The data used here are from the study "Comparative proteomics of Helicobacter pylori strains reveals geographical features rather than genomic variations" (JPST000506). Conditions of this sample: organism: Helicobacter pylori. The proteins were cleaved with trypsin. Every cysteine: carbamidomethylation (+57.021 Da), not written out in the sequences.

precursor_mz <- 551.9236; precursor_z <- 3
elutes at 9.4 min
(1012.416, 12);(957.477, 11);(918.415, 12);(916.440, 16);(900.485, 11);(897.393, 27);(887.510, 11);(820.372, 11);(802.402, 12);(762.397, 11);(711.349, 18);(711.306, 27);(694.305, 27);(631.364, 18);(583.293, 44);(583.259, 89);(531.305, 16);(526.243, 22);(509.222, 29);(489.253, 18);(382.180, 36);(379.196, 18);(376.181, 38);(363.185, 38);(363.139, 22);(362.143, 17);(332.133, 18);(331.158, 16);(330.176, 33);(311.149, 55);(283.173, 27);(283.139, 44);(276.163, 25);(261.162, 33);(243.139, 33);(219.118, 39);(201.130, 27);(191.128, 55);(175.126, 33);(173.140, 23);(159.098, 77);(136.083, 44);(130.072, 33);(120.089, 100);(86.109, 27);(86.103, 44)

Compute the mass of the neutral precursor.
It is 1652.749 Da, since (m/z − 1.00728) × 3 gives that value.

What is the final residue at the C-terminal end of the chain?
The residue is arginine (R).

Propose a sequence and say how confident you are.
YFAFLDWQGYGMR, probability 99%

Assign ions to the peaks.
363.19 y3 | 526.24 y4 | 583.26 y5 | 711.31 y6 | 897.39 y7 | 1012.42 y8 | 311.15 b2 | 382.18 b3 | 509.22 y4-NH3 | 694.31 y6-NH3 | 283.14 a2 | 376.18 int FLD